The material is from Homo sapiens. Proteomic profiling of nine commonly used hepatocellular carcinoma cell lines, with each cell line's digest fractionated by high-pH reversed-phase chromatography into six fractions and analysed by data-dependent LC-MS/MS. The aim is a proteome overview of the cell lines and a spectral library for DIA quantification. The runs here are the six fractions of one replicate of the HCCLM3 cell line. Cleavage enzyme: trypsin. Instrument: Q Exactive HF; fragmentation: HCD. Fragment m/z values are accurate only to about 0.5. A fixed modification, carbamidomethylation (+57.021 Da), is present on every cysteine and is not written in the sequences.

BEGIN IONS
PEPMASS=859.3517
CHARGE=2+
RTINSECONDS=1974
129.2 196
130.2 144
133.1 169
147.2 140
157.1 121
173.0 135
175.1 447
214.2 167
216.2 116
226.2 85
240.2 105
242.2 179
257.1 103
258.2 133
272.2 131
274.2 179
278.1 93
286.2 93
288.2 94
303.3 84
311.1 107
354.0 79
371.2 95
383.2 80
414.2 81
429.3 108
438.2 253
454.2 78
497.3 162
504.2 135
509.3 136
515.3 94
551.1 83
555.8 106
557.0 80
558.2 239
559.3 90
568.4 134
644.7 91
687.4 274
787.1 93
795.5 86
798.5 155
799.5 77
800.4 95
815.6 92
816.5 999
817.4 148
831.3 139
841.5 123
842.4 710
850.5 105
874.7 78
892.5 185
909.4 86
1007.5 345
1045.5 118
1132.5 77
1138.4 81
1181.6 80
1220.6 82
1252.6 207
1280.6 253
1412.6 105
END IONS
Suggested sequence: EQAERYDDMAACMK
P(correct): 99%
Modified residues: only the fixed ones
Calculated mass: 1716.6906 Da
Explained intensity: 25%
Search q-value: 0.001
Source protein: 14-3-3 protein zeta/delta (YWHAZ, P63104)
Organism: Homo sapiens
Observed mass: 1716.689 Da
Cleavage: one end was not made by the enzyme
Peak labels:
1007.5,b_8+
1280.6,b_11+
438.2,y_3+
1252.6,a_11+
129.2,y_1-H2O+
892.5,b_7+
147.2,y_1+
509.3,y_4+
258.2,b_2+
311.1,b_3-H2O+
240.2,b_2-H2O+
1412.6,a_12+
850.5,prec-H2O++
278.1,y_2+
1138.4,b_9+
1181.6,a_10+